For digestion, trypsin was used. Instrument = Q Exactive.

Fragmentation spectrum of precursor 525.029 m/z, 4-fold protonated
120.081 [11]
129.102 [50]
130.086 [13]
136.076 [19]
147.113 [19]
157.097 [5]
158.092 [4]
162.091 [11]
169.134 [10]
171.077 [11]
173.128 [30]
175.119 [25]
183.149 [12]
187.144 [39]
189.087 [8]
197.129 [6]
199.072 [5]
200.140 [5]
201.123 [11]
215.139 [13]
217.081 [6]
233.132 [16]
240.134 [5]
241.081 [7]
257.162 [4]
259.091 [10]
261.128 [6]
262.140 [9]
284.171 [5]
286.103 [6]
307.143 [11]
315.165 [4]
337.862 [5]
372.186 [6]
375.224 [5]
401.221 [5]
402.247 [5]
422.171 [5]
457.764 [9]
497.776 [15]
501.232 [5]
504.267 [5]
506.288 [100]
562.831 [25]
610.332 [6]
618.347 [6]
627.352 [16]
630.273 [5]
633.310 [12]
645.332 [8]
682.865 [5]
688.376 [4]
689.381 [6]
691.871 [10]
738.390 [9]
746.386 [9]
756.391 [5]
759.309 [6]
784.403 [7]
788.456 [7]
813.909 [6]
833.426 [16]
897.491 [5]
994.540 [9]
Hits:
* TLKQDEEEIPIRNEQVR, 99%
Modifications: none
Molecular formula: C88H149N27O32
Calculated mass: 2096.0862 Da
Bonds covered: 12 of 16
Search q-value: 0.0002
Precursor neutral mass: 2096.087 Da
Fragment matches: y(1)-NH3 (158.092), y(1) (175.119), a(2) (187.144), b(2)-H2O (197.129), b(2) (215.139), int. EE-H2O (241.081), y(2)-NH3 (257.162), int. EE (259.091), y(8)(3+) (337.862), int. KQD (372.186), y(6)(2+) (401.221), y(3) (402.247), y(7)(2+) (457.764), y(8)-NH3(2+) (497.776), int. KQDE (501.232), y(8)(2+) (506.288), y(9)(2+) (562.831), int. PIRNE (610.332), y(10)-H2O(2+) (618.347), y(10)(2+) (627.352), y(5) (645.332), y(11)-H2O(2+) (682.865), y(11)(2+) (691.871), int. PIRNEQ (738.390), y(12)(2+) (756.391), y(6)-NH3 (784.403), y(13)(2+) (813.909), y(7)-NH3 (897.491), y(8)-NH3 (994.540)